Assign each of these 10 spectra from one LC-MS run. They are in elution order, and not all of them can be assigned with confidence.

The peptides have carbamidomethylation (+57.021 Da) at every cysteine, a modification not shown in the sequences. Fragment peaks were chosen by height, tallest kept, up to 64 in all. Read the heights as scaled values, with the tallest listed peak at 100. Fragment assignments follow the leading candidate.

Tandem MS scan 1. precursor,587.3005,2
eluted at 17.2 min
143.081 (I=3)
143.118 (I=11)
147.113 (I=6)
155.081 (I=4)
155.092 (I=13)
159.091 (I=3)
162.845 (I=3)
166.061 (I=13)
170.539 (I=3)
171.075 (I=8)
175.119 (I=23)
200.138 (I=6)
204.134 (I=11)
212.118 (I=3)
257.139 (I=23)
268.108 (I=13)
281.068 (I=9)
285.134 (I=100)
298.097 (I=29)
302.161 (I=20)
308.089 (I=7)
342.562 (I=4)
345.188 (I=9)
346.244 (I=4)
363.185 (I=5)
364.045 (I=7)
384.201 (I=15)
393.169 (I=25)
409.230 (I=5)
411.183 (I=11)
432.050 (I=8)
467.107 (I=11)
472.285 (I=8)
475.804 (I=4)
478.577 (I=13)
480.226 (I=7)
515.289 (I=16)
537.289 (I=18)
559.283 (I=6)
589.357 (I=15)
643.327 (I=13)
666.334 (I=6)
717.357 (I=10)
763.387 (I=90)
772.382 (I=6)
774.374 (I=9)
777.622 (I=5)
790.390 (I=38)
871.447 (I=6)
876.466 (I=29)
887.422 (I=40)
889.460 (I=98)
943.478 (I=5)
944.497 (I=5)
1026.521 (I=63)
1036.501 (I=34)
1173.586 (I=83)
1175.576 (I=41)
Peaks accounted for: 147.113 = y1, 204.134 = y2, 257.139 = a2, 285.134 = b2, 346.244 = y3, 384.201 = b3, 772.382 = y7-H2O, 790.390 = y7, 871.447 = y8-H2O, 889.460 = y8, 1026.521 = y9, 1173.586 = prec
Peptide candidates:
  FHVEEEGK[Methyl]GK (80%)

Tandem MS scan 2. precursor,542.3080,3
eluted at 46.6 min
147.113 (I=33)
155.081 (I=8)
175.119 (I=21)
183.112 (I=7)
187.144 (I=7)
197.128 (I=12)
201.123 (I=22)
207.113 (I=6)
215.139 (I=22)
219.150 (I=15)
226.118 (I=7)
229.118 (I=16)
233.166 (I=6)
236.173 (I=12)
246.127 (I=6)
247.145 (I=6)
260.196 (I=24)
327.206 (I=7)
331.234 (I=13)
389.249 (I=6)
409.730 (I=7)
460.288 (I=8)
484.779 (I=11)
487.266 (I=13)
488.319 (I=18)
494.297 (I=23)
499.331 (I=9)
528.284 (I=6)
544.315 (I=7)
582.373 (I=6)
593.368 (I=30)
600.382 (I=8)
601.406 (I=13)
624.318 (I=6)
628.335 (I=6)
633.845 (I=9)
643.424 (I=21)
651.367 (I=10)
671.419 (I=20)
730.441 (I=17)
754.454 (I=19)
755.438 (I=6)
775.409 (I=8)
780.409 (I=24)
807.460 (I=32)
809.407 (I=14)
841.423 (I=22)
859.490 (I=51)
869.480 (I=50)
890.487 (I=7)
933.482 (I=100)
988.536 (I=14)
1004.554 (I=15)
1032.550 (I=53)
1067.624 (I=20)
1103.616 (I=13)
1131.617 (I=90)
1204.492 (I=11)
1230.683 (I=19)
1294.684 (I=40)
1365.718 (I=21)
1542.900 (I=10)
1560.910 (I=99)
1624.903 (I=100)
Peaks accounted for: 147.113 = y1, 260.196 = y2, 327.206 = b6-H2O++, 331.234 = y3, 409.730 = b7++, 494.297 = y4, 499.331 = b4, 582.373 = b5-H2O, 593.368 = y5, 600.382 = b5, 643.424 = a6, 671.419 = b6, 754.454 = b7-CH4SO, 807.460 = y7, 869.480 = b8-CH4SO, 933.482 = b8, 1004.554 = a9, 1032.550 = b9, 1067.624 = b10-CH4SO, 1103.616 = a10, 1131.617 = b10, 1230.683 = b11-CH4SO, 1294.684 = b11, 1365.718 = b12, 1624.903 = prec
Peptide candidates:
  RK[Methyl]TVTAM[Oxidation]DVVYALK (80%)
  R[Methyl]KTVTAM[Oxidation]DVVYALK (5%)
Same sequence; the site is what is uncertain.

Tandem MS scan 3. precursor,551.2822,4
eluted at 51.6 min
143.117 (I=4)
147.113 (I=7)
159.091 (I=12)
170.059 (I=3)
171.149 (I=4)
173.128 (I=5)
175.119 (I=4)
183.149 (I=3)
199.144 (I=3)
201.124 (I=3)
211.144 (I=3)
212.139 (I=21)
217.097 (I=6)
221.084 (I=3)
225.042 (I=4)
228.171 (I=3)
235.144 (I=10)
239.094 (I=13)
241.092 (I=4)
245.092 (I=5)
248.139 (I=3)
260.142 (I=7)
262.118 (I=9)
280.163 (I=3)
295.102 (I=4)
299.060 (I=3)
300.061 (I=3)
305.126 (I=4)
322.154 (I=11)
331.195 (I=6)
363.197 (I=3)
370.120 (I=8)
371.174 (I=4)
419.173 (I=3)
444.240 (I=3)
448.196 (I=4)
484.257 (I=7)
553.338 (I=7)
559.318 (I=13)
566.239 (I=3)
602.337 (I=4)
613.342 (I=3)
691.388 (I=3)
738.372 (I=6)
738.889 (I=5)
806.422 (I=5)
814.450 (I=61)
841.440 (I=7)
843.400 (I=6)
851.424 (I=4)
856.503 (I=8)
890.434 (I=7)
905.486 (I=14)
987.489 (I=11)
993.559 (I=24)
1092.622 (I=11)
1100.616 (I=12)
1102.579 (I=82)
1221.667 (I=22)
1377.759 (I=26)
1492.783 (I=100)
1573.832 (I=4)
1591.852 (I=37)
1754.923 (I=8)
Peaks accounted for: 143.117 = K(ac) immonium, 159.091 = W immonium, 175.119 = y1, 245.092 = b2-NH3, 262.118 = b2, 448.196 = b3, 602.337 = y10-H2O++, 856.503 = y7, 993.559 = y8, 1092.622 = y9, 1221.667 = y10, 1377.759 = y12, 1492.783 = y13, 1573.832 = y14-H2O, 1591.852 = y14, 1754.923 = y15
Peptide candidates:
  FNWYVDGVEVHNAK[Acetyl]TKPR (45%)
  FNWYVDGVEVHNAKTK[Acetyl]PR (40%)
Same sequence; the site is what is uncertain.

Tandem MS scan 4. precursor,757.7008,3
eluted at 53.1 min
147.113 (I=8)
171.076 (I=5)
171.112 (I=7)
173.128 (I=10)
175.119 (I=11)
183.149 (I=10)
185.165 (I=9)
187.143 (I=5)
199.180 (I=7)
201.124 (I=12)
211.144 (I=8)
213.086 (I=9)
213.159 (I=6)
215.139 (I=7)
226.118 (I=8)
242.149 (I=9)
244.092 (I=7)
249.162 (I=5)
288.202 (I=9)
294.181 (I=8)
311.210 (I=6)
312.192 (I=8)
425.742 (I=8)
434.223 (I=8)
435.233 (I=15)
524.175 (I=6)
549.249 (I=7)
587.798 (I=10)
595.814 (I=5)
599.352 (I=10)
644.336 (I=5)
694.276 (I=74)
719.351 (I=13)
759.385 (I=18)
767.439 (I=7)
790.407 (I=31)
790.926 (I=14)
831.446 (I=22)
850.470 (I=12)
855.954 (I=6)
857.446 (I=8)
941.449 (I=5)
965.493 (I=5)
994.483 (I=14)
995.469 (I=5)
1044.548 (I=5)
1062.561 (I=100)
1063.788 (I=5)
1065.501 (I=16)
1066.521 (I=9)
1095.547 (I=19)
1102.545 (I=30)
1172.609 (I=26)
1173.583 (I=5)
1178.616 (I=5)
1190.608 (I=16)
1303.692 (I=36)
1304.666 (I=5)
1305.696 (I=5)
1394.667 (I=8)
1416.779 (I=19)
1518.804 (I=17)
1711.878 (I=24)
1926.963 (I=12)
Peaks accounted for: 175.119 = y1, 244.092 = b3, 425.742 = y7++, 435.233 = y3, 595.814 = y10++, 850.470 = y7, 855.954 = y14++, 965.493 = y8, 1044.548 = y9-H2O, 1062.561 = y9, 1172.609 = y10-H2O, 1173.583 = y10-NH3, 1190.608 = y10, 1303.692 = y11, 1416.779 = y12, 1926.963 = y16
Peptide candidates:
  GGETSEMYLIQPDSSVK[Methyl]PYR (85%)

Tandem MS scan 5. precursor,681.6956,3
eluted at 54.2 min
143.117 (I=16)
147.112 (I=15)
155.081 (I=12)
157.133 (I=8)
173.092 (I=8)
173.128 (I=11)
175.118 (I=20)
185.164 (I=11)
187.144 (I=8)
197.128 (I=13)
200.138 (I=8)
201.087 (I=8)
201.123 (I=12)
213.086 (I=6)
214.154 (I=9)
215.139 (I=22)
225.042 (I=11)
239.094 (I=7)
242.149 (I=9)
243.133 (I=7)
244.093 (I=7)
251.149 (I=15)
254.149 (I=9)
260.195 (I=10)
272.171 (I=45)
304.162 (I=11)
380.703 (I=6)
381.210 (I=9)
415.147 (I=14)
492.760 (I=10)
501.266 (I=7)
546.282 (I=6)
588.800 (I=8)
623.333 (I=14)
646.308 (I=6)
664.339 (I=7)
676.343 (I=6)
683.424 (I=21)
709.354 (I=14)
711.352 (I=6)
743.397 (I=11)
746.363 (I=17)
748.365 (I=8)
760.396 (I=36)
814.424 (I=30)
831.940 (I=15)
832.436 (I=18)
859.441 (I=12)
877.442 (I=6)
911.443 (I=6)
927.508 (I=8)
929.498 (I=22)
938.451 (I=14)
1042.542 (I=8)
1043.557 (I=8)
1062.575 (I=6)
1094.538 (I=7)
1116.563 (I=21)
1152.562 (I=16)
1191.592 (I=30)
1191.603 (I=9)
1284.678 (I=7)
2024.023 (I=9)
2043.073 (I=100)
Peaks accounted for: 147.112 = y1, 200.138 = y2-H2O, 201.123 = y2-NH3, 213.086 = b2-H2O, 380.703 = y6++, 381.210 = y3, 492.760 = y8-NH3++, 501.266 = b4, 623.333 = y5, 743.397 = b6, 760.396 = y6, 814.424 = b7, 831.940 = b14++, 832.436 = b14++ isotope, 927.508 = b8, 1042.542 = b9, 1116.563 = y9, 2043.073 = prec
Peptide candidates:
  TEK[Methyl]QLEAIDQLHLEYAK (80%)

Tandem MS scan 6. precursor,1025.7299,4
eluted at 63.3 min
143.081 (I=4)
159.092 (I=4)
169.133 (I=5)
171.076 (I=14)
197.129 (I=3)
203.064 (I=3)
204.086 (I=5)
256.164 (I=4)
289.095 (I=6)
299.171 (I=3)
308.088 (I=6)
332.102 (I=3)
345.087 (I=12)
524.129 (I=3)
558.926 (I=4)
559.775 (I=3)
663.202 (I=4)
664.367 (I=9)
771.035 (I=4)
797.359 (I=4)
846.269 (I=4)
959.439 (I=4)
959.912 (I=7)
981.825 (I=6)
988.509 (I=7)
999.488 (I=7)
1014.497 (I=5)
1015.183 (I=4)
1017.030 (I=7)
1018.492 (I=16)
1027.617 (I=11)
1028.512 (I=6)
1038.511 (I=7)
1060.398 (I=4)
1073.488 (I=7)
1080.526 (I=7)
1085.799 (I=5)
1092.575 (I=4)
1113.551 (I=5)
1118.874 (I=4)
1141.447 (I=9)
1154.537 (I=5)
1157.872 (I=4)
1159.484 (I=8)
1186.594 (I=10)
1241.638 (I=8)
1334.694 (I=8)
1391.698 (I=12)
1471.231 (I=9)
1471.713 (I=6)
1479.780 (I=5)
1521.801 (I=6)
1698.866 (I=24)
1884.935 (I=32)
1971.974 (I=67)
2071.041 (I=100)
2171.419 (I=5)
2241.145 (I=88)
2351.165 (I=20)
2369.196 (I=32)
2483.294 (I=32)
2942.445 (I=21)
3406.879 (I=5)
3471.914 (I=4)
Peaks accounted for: 159.092 = W immonium, 169.133 = int PV-CO, 197.129 = int PV, 203.064 = b2, 289.095 = int CQ, 299.171 = int GQL, 332.102 = int CNG, 345.087 = b3-H2O, 663.202 = b6, 664.367 = y6, 846.269 = b9-H2O, 1060.398 = b11, 1092.575 = y19++, 1141.447 = b12-H2O, 1159.484 = b12, 1241.638 = y22++, 1471.231 = y26++, 1698.866 = y15, 1884.935 = y16, 1971.974 = y17, 2071.041 = y18, 2241.145 = y20, 2351.165 = y21-H2O, 2369.196 = y21
Peptide candidates:
  DSCQGDSGGPVVCNGQLQGIVSWGYGCAQK[Methyl]NK[Methyl]PGVYTK (35%)

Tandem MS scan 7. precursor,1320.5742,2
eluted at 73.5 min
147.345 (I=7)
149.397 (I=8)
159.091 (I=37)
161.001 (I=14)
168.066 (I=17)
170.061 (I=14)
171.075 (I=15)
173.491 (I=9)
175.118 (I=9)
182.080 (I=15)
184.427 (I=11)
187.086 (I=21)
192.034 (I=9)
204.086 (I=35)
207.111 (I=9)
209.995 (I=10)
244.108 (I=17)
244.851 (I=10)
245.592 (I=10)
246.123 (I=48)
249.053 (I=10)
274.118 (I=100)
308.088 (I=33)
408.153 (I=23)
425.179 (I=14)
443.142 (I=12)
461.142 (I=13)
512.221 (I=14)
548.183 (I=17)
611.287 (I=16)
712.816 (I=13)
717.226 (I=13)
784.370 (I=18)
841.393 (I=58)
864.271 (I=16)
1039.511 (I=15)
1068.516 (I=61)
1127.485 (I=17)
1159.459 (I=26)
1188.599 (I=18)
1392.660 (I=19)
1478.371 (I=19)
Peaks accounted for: 159.091 = W immonium, 182.080 = y1, 425.179 = y3, 512.221 = y4, 548.183 = b5, 611.287 = y5, 864.271 = b9, 1159.459 = b12
Peptide candidates:
  DSCQGDSGGPVVCNGQLQGIVSWGY (90%)

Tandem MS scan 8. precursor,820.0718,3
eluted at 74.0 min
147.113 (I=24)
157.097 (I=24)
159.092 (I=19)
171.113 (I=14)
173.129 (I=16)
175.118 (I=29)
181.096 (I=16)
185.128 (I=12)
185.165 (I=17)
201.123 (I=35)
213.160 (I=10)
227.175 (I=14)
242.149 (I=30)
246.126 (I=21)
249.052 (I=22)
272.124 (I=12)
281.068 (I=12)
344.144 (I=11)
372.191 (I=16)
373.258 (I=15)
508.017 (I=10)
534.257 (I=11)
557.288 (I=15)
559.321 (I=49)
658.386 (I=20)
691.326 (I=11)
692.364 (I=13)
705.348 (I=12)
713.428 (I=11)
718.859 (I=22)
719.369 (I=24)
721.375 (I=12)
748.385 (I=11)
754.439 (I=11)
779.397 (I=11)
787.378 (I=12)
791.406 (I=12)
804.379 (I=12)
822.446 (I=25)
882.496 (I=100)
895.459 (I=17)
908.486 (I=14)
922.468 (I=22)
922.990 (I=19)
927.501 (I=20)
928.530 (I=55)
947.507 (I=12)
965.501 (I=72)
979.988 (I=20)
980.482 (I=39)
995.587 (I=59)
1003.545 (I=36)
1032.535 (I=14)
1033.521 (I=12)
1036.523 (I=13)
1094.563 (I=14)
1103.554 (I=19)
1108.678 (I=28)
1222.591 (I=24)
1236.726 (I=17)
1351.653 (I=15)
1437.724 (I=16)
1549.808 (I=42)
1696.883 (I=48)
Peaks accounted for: nothing assigned
Peptide candidates: no confident match

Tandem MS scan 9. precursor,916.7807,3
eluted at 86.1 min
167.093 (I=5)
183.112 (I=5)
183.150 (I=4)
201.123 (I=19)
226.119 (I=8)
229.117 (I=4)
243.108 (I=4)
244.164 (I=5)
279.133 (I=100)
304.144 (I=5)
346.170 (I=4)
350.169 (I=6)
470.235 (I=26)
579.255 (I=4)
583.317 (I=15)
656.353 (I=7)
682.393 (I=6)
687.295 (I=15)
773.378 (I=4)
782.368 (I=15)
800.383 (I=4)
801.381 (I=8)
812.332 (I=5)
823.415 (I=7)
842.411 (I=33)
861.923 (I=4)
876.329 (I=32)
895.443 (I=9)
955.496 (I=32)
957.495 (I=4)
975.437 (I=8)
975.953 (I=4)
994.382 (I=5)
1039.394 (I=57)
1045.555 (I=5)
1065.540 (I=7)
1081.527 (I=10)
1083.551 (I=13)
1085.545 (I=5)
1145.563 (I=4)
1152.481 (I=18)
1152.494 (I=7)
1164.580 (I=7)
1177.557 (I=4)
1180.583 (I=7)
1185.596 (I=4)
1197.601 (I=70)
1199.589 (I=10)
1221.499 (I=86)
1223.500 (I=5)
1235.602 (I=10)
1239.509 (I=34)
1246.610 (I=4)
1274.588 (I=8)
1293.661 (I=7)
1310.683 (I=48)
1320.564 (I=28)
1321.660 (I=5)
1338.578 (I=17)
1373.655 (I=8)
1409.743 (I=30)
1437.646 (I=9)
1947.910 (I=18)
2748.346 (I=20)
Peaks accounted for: nothing assigned
Peptide candidates: no confident match

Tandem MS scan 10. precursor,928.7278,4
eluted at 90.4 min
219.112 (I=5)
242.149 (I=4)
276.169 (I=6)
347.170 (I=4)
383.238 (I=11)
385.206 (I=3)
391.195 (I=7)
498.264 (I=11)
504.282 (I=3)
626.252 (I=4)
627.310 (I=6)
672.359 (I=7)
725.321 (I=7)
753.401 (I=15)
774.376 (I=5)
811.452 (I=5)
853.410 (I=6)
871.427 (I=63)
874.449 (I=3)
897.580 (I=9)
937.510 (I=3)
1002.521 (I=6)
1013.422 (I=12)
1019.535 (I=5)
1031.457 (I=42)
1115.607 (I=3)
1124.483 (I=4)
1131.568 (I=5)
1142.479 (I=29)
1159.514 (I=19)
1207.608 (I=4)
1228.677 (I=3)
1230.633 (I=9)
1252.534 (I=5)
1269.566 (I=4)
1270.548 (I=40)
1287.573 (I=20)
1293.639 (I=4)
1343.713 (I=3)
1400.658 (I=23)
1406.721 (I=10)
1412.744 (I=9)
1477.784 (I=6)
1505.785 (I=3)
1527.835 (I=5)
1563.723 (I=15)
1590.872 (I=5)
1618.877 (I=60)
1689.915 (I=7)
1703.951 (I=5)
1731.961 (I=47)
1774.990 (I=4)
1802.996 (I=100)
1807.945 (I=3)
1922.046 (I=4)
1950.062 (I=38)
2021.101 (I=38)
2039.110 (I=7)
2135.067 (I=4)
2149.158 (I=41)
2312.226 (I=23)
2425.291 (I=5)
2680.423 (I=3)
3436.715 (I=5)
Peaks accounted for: 219.112 = int AF, 242.149 = int LQ, 276.169 = b2, 347.170 = int FAQ, 383.238 = y3, 391.195 = b3, 498.264 = y4, 504.282 = b4, 626.252 = int PFEDH, 627.310 = y5, 725.321 = int PFEDHV, 753.401 = b13++, 774.376 = y6, 853.410 = y7-H2O, 871.427 = y7, 1031.457 = y8, 1142.479 = y9-NH3, 1159.514 = y9, 1269.566 = y10-H2O, 1270.548 = y10-NH3, 1287.573 = y10, 1293.639 = b11, 1400.658 = y11, 1406.721 = b12, 1505.785 = b13, 1563.723 = y12, 1590.872 = a14, 1618.877 = b14, 1731.961 = b15, 1802.996 = b16, 1950.062 = b17, 2021.101 = b18, 2149.158 = b19, 2312.226 = b20, 2425.291 = b21, 3436.715 = y29
Peptide candidates:
  FKDLGEENFK[Methyl]ALVLIAFAQYLQQCPFEDHVK (55%)
  FKDLGE[Methyl]ENFKALVLIAFAQYLQQCPFEDHVK (15%)
  FKDLGEE[Methyl]NFKALVLIAFAQYLQQCPFEDHVK (15%)
Same sequence; the site is what is uncertain.

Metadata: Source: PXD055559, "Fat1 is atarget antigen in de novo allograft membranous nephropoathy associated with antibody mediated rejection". Species: Homo sapiens. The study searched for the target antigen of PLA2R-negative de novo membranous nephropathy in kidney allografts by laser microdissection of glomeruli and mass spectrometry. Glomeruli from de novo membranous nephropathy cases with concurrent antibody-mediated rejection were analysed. Conditions of this sample: material: kidney allograft glomeruli (laser-microdissected, FFPE). The digesting enzyme was trypsin. MS used: Q Exactive.